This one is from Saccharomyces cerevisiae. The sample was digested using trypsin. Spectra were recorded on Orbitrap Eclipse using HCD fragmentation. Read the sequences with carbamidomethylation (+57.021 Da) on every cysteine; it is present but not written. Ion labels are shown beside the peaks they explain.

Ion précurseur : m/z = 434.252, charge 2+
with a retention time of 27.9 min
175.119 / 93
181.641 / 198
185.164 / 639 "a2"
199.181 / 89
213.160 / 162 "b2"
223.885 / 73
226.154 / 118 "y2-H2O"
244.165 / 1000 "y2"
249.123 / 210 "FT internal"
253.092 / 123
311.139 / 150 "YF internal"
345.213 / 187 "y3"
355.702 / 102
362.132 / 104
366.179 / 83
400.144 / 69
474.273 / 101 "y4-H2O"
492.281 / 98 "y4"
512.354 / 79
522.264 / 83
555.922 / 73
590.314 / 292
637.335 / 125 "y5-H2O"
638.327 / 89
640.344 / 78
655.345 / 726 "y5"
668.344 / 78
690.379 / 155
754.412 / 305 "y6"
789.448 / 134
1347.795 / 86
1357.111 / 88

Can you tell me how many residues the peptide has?
Residues: 7.

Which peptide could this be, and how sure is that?
IVYFTPK (99%)

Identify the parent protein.
Uncharacterized protein YNR034W-A (YNR034W-A, Q3E841), residues 77 to 83.

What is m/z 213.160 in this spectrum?
m/z 213.160, ion b2, the first 2 residues (IV), charge 1+.

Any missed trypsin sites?
It has none.

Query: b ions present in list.
b2.